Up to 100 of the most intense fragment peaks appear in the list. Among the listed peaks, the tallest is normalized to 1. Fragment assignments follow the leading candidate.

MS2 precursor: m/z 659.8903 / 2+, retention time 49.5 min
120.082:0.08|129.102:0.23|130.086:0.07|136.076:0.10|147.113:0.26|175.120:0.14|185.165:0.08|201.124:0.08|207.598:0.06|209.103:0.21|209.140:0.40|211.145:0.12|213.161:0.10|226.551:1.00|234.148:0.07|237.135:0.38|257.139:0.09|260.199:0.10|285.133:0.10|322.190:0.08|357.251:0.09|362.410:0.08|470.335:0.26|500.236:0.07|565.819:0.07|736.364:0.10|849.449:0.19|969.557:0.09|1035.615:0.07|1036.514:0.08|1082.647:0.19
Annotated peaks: y1-H2O at 129.102; y1-NH3 at 130.086; y1 at 147.113; int VI-CO at 185.165; a2 at 209.140; int LP at 211.145; int VI at 213.161; b2 at 237.135; y2 at 260.199; y4 at 470.335; int IEQE at 500.236; b6 at 736.364; b7 at 849.449; y8 at 969.557; y9 at 1082.647
Putative peptide: HVIEQELPLIK
Confidence: 0.99
Theoretical neutral mass: 1317.7656 Da
Precursor mass error: +0.3 ppm
Backbone bonds with an ion: 6 of 10
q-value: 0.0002
Neutral mass: 1317.766 Da

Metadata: The origin of the sample is Fomitopsis pinicola. Protease used: trypsin. MS used: Orbitrap Exploris 480.